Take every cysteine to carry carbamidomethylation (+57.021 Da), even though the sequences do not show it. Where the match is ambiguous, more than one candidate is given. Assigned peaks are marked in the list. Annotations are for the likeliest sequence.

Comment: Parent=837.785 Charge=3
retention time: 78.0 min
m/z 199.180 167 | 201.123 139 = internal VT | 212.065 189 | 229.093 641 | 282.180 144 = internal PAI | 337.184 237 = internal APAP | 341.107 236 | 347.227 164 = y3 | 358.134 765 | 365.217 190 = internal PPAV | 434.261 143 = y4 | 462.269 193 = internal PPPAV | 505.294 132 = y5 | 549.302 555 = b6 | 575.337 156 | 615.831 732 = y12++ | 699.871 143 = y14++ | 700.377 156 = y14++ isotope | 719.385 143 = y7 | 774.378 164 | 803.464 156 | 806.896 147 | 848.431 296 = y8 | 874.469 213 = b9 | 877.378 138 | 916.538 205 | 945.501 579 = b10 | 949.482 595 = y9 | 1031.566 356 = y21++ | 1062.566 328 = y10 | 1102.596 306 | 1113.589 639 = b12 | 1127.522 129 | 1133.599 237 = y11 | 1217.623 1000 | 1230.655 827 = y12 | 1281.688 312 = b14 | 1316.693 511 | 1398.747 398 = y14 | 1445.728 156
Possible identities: {"SPPPAVPVEAPAPAPAITEDVASVTK": "near certain"}
Chemical formula: C113H183N27O37; Monoisotopic mass: 2510.3268 Da; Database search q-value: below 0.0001; Source protein: Uncharacterized protein (100119412, A0A7M7G403); Precursor neutral mass: 2510.333 Da

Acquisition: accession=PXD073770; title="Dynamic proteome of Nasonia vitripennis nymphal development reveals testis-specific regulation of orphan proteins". In terms of species, the sample is from Nasonia vitripennis. Cleavage enzyme: trypsin. Instrument: Q Exactive HF.